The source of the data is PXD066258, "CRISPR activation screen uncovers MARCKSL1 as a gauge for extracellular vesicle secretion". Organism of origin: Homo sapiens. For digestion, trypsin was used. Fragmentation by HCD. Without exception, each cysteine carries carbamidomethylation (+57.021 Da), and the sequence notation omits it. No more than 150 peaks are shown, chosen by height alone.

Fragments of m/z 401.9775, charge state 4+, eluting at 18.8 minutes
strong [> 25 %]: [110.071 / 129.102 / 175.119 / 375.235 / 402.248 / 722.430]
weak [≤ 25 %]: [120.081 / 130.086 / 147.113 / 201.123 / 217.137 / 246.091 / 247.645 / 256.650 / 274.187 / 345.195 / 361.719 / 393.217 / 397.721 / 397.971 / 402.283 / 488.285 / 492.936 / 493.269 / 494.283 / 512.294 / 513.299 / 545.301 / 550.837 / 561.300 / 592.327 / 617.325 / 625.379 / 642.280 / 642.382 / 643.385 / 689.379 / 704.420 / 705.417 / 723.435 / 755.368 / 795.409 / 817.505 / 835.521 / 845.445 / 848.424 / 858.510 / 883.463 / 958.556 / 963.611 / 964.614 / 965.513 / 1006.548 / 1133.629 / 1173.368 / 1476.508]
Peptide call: KMNMHKIPLHTVR - 0.99
Elemental formula: C70H121N23O16S2 | Precursor error: +0.4 ppm | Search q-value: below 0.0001 | Species: Homo sapiens | Neutral mass: 1603.881 Da
Fragment ions:
- immonium H, 110.071
- y1+, 175.119
- y3+, 375.235
- y6+, 722.430
- y4+, 512.294
- y6++, 361.719
- y4++, 256.650
- precursor-NH3++++, 397.721
- y12+++, 492.936
- precursor-NH3++++ isotope, 397.971
- y12+++ isotope, 493.269
- internal MN, 246.091
- y2+, 274.187
- y4-H2O++, 247.645
- y9++, 550.837
- internal TV, 201.123
- y5+, 625.379
- b5+, 642.280
- y4-H2O+, 494.283
- y6-H2O+, 704.420
- y6+ isotope, 723.435
- y7+, 835.521
- y4+ isotope, 513.299
- y8+, 963.611
- y6-H2O+ isotope, 705.417
- y7-H2O+, 817.505
- b7+, 883.463
- y8+ isotope, 964.614